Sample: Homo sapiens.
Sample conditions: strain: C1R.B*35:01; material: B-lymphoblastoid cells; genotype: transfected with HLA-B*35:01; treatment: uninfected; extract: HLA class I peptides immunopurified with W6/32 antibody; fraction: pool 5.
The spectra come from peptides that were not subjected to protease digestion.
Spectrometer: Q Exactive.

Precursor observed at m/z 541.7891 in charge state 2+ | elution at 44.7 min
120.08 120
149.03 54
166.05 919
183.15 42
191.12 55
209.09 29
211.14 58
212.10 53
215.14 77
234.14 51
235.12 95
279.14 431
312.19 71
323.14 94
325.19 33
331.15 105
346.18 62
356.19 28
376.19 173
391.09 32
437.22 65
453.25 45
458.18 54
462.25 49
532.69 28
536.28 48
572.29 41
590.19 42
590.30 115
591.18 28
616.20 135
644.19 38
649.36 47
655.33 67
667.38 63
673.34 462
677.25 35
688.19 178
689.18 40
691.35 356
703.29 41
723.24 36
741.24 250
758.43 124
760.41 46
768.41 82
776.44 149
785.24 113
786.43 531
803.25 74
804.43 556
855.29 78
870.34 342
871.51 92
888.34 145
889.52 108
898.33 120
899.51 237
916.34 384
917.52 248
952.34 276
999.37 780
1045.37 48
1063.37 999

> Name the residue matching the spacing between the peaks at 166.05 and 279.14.
The gap amounts to 113.09; the matching residue is leucine or isoleucine (L/I) at residue mass 113.08.

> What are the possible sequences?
{"HPNLQTLIM[Oxidation]": "confident"}

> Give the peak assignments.
166.05 is y1+, 804.43 is b7+, 786.43 is b7-H2O+, 673.34 is b6-H2O+, 279.14 is y2+, 691.35 is b6+, 917.52 is b8+, 899.51 is b8-H2O+, 776.44 is a7+, 590.30 is b5+, 889.52 is a8+, 331.15 is b3-H2O+, 235.12 is b2+, 215.14 is y2-CH4SO+, 667.38 is int PNLQTL, 346.18 is b6++, 212.10 is int PN, 462.25 is b4+, 453.25 is int PNLQ, 572.29 is b5-H2O+, 325.19 is int PNL, 356.19 is int NLQ

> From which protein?
Probable E3 ubiquitin-protein ligase HECTD4 (HECTD4, Q9Y4D8), residues 552 to 560.

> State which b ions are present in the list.
b2, b4, b5, b6, b7 and b8.

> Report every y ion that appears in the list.
y1 and y2.

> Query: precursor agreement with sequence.
Calculated m/z 541.7868 implies an error of +4.3 ppm.